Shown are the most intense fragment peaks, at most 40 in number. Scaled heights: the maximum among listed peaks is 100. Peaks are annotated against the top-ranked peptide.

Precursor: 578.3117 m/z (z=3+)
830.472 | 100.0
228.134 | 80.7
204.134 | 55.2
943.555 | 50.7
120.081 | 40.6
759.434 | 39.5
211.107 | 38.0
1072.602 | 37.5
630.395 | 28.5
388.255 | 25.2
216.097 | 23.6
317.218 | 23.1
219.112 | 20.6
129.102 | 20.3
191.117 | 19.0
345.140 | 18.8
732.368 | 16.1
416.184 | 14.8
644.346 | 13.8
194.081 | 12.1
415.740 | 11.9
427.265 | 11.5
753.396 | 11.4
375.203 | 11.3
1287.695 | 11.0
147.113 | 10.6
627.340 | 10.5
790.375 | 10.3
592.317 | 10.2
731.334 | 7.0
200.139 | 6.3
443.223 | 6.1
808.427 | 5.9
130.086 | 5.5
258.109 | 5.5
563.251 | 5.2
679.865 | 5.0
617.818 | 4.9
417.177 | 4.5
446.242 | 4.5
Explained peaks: y1 = 147.11 | y2 = 204.13 | y3 = 317.22 | y4 = 388.26 | y5 = 630.40 | y6 = 759.43 | y7 = 830.47 | y7^2 = 415.74 | y8 = 943.56 | y9 = 1072.60 | y11 = 1287.70 | y11^2 = 644.35 | y12^2 = 679.87 | y13^2 = 753.40 | b2 = 228.13 | b3 = 375.20 | b4 = 446.24 | b7 = 790.38 | y1-18 = 129.10 | y1-17 = 130.09 | y10-17^2 = 592.32 | y14-18^2 = 808.43 | b2-17 = 211.11 | a2 = 200.14 | internal-FA-28 = 191.12 | internal-SQ = 216.10 | internal-FA = 219.11 | internal-QE = 258.11 | internal-SQE = 345.14 | internal-K[GG]AL = 427.27 | internal-AEK[GG] = 443.22 | Imm-F = 120.08
Best candidate: VQFASQELAEK[GG]ALGK 0.99
Molecular formula: C76H125N21O25 | Calculated monoisotopic mass: 1731.9155 Da | Backbone bonds with an ion: 12 of 14 | Termini: one end was not made by the enzyme

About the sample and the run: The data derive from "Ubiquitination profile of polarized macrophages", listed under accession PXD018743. The specimen is from Mus musculus. Conditions of this sample: material: macrophages; treatment: lipopolysaccharide; extract: K-ε-GG ubiquitin remnant peptide enrichment. The proteins were cleaved with trypsin. Tandem mass spectra were obtained on Q Exactive by means of HCD fragmentation.